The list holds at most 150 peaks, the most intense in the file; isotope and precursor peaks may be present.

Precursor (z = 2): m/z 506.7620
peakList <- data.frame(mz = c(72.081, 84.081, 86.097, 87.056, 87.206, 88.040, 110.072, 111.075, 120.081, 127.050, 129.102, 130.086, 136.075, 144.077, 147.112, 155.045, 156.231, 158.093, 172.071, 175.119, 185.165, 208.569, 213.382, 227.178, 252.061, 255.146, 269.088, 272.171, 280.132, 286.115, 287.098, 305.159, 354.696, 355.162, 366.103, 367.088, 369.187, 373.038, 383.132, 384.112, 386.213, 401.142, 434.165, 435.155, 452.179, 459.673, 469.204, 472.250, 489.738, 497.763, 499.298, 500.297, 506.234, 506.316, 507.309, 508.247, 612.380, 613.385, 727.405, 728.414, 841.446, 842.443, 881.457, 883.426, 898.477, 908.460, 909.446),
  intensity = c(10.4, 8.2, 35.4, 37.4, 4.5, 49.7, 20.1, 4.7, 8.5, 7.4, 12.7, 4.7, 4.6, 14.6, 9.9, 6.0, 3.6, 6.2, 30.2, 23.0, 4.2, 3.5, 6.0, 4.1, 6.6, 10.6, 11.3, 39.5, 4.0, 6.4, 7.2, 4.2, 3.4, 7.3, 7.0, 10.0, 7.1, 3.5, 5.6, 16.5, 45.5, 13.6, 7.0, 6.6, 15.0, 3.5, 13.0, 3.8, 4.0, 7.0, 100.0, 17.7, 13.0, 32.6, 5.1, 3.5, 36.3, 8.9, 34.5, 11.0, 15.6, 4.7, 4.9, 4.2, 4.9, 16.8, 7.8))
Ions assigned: 175.12 y1 +R, 272.17 y2 +P, 386.21 y3 +N, 499.30 y4 +I, 612.38 y5 +I, 727.41 y6 +D, 841.45 y7 +N, 898.48 y8 +G, 172.07 b2 +NG, 286.12 b3 +N, 401.14 b4 +D, 158.09 y1-17, 255.15 y2-17, 369.19 y3-17, 881.46 y8-17, 155.05 b2-17, 269.09 b3-17, 383.13 b4-18, 384.11 b4-17, 87.06 a1, 144.08 a2, 287.10 GND internal, 86.10 imm L/I, 88.04 imm D, 500.30 y4 13C, 613.39 y5 13C, 728.41 y6 13C, 842.44 y7 13C
What it could be:
  NGNDIINPR (0.99)
Elemental formula: C41H69N15O15; Calculated monoisotopic mass: 1011.5098 Da; Mass error: -0.3 ppm; Bond coverage: 8 of 8; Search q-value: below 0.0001; Order not shown by the fragments: none

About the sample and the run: This sample is of Maribacter sp. MAR_2009_72 origin. Experimental condition: strain: MAR_2009_72 (DSM 29384); material: cells; medium: HaHa_100V with 0.3 g/L casamino acids; treatment: galactose; dose: 2 g/L; time: harvest at OD600 0.25. The digesting enzyme was trypsin. MS instrument: Q Exactive HF | fragmentation: HCD.